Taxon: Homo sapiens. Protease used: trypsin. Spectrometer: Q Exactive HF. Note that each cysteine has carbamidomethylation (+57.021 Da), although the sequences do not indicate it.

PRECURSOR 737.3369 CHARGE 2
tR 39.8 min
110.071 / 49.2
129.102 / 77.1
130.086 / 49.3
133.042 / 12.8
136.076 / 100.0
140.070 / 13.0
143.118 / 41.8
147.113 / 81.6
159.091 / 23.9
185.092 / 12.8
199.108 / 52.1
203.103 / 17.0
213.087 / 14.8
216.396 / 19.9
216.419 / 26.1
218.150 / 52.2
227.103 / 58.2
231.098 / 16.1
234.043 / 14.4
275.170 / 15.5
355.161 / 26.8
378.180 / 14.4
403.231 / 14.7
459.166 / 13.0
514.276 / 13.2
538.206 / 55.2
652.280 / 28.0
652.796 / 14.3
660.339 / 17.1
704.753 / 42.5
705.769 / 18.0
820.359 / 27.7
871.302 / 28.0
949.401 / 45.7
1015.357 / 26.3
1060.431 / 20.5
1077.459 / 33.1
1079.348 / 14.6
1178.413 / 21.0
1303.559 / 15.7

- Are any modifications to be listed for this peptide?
  None to report.

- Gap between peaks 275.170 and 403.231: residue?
  Difference 128.061, in line with glutamine (Q) (residue mass 128.059).

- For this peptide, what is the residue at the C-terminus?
  It is lysine (K).

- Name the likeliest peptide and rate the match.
  GLPEQECEQQQK
ID confidence: 99%
Also possible: n/a

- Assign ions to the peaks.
  y1-H2O+ 129.102, y1-NH3+ 130.086, Imm-C(cam) 133.042, a2+ 143.118, y1+ 147.113, y2+ 275.170, int. PEQ 355.161, y3+ 403.231, y10++ 652.280, y6+ 820.359, y7+ 949.401, y8-NH3+ 1060.431, y8+ 1077.459, y10+ 1303.559

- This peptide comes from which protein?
  Involucrin (IVL, P07476), residues 69 to 80.